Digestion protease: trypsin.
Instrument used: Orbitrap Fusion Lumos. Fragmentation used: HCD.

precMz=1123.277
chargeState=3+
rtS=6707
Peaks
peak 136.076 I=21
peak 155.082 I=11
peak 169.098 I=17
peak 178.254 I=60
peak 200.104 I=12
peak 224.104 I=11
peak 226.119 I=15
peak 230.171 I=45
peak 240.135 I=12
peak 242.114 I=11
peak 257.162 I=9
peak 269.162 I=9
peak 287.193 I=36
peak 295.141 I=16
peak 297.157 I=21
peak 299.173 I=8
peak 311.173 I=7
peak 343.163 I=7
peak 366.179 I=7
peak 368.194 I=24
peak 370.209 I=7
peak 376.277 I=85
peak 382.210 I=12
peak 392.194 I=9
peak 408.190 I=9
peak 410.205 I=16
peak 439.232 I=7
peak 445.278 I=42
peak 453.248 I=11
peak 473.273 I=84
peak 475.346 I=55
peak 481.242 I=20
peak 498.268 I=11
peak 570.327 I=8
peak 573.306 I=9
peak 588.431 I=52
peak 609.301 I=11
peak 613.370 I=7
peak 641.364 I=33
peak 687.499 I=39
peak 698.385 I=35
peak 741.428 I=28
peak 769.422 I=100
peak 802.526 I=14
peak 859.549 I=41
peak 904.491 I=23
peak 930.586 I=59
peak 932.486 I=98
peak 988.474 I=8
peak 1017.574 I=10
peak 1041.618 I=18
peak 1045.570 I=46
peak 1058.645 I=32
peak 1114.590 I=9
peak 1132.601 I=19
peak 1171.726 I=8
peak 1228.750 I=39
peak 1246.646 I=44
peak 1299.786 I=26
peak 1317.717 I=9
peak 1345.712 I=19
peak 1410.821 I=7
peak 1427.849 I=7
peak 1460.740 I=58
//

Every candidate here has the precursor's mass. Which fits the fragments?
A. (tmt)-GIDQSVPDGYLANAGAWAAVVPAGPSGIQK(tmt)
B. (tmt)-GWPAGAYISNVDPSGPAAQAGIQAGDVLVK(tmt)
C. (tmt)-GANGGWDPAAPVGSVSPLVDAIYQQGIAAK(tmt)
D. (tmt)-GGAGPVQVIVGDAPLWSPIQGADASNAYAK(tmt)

The answer is (tmt)-GWPAGAYISNVDPSGPAAQAGIQAGDVLVK(tmt), option B. Totals of matched b and y ions: 2 for A, 24 for B, 2 for C and 2 for D.

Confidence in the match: 99%
Ions assigned: 136.076 is imm(Y); 155.082 is int(GP); 169.098 is int(PA); 200.104 is int(AQ); 224.104 is int(PSG-H2O); 226.119 is int(PAG); 230.171 is intact tag; 240.135 is int(PAA); 242.114 is int(PSG); 287.193 is b1; 297.157 is int(PAGA); 299.173 is int(GIQ); 343.163 is int(AGDV); 368.194 is int(PAAQ); 370.209 is int(QAGI); 376.277 is y1; 410.205 is int(PSGPA); 439.232 is int(PAAQA); 445.278 is a2; 473.273 is b2; 475.346 is y2; 481.242 is int(PSGPAA); 570.327 is b3; 573.306 is int(PAGAYI); 588.431 is y3; 613.370 is a4; 641.364 is b4; 687.499 is y4; 698.385 is b5; 741.428 is y13-NH3(2+); 769.422 is b6; 802.526 is y5; 859.549 is y6; 904.491 is a7; 930.586 is y7; 932.486 is b7; 1017.574 is a8; 1041.618 is y8-NH3; 1045.570 is b8; 1058.645 is y8; 1114.590 is b9-H2O; 1132.601 is b9; 1171.726 is y9; 1228.750 is y10; 1246.646 is b10; 1299.786 is y11; 1317.717 is a11; 1345.712 is b11; 1410.821 is y12-NH3; 1427.849 is y12; 1460.740 is b12